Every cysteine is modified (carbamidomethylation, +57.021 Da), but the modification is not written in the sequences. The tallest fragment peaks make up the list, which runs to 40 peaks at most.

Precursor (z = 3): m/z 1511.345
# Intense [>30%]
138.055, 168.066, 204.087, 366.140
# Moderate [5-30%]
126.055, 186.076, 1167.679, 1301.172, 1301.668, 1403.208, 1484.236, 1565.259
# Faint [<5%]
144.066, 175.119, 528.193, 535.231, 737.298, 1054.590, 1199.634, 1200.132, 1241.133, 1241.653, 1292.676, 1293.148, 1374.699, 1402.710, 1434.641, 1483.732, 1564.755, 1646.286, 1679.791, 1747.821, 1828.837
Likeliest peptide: KIESINQQLLPLGNISDNMDR with an N-glycan of about 2134 Da, composition not settled
Confidence: 0.90
Marked peaks:
mz,ion
138.06,HexNAc fragment oxonium
366.14,HexHexNAc oxonium
168.07,HexNAc-2H2O oxonium
204.09,HexNAc oxonium
1301.67,Y1^2+ M+1
186.08,HexNAc-H2O oxonium
1301.17,Y1^2+
1167.68,b10
1565.26,Y4^2+ M+1
1403.21,Y2^2+ M+1
1484.24,Y3^2+ M+1
144.07,HexNAc fragment oxonium
1402.71,Y2^2+
1200.13,Y0^2+ M+1
175.12,y1
528.19,Hex2HexNAc oxonium
535.23,y4
1483.73,Y3^2+
1564.76,Y4^2+
1054.59,b9
1199.63,Y0^2+
737.30,y6

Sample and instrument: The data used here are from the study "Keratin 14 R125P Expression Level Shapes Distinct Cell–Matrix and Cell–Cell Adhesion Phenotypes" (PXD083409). Sample source (organism): Homo sapiens. Recorded for this sample: material: integrin adhesion complexes from keratinocytes; time: 72 h culture; extract: DTBP-crosslinked integrin adhesion complex isolation, in-gel trypsin digestion. Proteins were subjected to digestion with trypsin. These spectra were measured on Q Exactive HF.